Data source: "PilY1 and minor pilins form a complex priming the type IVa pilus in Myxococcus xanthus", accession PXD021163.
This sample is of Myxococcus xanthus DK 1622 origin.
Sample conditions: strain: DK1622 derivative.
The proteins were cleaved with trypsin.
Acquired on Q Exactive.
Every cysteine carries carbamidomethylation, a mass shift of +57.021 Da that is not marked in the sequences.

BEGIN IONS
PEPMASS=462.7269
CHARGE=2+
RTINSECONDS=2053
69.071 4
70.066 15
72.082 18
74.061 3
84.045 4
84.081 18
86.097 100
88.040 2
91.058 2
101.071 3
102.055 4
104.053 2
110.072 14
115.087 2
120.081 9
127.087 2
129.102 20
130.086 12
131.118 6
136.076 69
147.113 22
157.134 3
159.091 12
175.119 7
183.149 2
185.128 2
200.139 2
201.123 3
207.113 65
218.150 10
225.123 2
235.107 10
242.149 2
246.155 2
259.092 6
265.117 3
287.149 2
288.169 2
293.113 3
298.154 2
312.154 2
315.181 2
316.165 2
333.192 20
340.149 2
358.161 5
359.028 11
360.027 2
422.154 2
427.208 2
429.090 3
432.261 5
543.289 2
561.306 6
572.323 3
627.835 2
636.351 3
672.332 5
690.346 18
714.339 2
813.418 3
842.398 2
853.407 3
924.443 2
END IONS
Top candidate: AYEEVWK - firm
Modifications: none
Formula: C44H61N9O13
Monoisotopic mass: 923.4389 Da
Intensity explained: 59%
Protein: Alpha-2-macroglobulin (MXAN_2974, Q1D840)
Protein positions: 158-164
Species: Myxococcus xanthus
Residues the ladder does not order: none
Matched peaks: 72.08 -> imm(V) | 84.05 -> imm(E-H2O) | 84.08 -> imm(K-NH3) | 102.06 -> imm(E) | 129.10 -> y1-H2O+ | 130.09 -> y1-NH3+ | 136.08 -> imm(Y) | 147.11 -> y1+ | 159.09 -> imm(W) | 207.11 -> a2+ | 235.11 -> b2+ | 259.09 -> internal-EE | 265.12 -> internal-YE-CO | 293.11 -> internal-YE | 315.18 -> y2-H2O+ | 316.17 -> y2-NH3+ | 333.19 -> y2+ | 340.15 -> internal-EEV-H2O | 358.16 -> internal-EEV | 422.15 -> internal-YEE | 427.21 -> y6++ | 432.26 -> y3+ | 543.29 -> y4-H2O+ | 561.31 -> y4+ | 672.33 -> y5-H2O+ | 690.35 -> y5+ | 853.41 -> y6+ | 924.44 -> precursor+